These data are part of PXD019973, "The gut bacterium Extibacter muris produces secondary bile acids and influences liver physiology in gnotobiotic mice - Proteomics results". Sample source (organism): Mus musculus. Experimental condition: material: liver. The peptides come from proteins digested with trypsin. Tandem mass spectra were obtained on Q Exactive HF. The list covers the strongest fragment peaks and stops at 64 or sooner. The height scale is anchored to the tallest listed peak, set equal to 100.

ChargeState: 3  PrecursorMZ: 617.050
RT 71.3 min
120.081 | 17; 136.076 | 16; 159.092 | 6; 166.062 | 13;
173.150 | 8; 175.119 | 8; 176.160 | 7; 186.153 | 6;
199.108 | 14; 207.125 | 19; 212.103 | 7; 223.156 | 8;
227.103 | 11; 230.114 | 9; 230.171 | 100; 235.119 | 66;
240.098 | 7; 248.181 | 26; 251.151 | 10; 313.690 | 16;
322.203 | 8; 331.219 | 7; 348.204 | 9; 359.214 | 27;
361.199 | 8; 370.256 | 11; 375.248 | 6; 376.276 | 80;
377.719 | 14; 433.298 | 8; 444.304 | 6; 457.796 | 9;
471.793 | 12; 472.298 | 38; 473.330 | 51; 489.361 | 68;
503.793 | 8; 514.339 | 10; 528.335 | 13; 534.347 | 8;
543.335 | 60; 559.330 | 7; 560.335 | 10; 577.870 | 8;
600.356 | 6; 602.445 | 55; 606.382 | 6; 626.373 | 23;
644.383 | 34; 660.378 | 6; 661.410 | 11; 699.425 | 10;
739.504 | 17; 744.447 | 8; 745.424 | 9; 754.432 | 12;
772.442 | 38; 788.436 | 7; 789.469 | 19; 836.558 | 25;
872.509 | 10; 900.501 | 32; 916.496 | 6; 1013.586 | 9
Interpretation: [+229.1629]-ELATQQLPHLLK[+229.1629]
How sure: 99%
PTMs: a TMT 6/10/11-plex tag on the N-terminus and a TMT 6/10/11-plex tag on K12
Chemical formula: C79[13C]8H147N19[15N]2O22
Calculated monoisotopic mass: 1848.1239 Da
Interpreted peaks: internal-PH-CO 207.125, internal-TQ-H2O 212.103, internal-HL-CO 223.156, internal-TQ 230.114, tag ion 230.171, internal-PH 235.119, internal-HL 251.151, a1 331.219, internal-LPH 348.204, b1 359.214, y4++ 370.256, y1 376.276, a2 444.304, b2 472.298, y2 489.361, b3 543.335, y3 602.445, b4-H2O 626.373, b4 644.383, y4 739.504, a5 744.447, b5-H2O 754.432, b5 772.442, y5 836.558, a6 872.509, b6 900.501, b7 1013.586